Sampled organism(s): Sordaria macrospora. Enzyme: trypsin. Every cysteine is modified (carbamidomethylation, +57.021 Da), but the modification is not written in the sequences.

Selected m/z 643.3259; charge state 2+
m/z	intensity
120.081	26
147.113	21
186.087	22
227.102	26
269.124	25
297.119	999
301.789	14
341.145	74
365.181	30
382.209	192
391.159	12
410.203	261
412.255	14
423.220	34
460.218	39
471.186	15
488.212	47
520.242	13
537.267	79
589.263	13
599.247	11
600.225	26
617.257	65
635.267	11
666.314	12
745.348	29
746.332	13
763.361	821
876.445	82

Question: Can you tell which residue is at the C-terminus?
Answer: K (lysine).

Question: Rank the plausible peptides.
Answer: (-17.03)-QGQLLPENFEK
ID confidence: 99%

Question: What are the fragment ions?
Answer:
m/z 147.113: y1
m/z 423.220: y3
m/z 537.267: y4
m/z 666.314: y5
m/z 763.361: y6
m/z 876.445: y7
m/z 297.119: b3
m/z 410.203: b4
m/z 520.242: y4-NH3
m/z 745.348: y6-H2O
m/z 746.332: y6-NH3
m/z 269.124: a3
m/z 382.209: a4
m/z 186.087: int(GQ)
m/z 227.102: int(PE)
m/z 341.145: int(PEN)
m/z 391.159: int(ENF)
m/z 412.255: int(GQLL)
m/z 488.212: int(PENF)
m/z 617.257: int(PENFE)
m/z 120.081: Imm-F

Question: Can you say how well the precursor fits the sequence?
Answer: Calculated m/z: 643.3248; error: +1.7 ppm.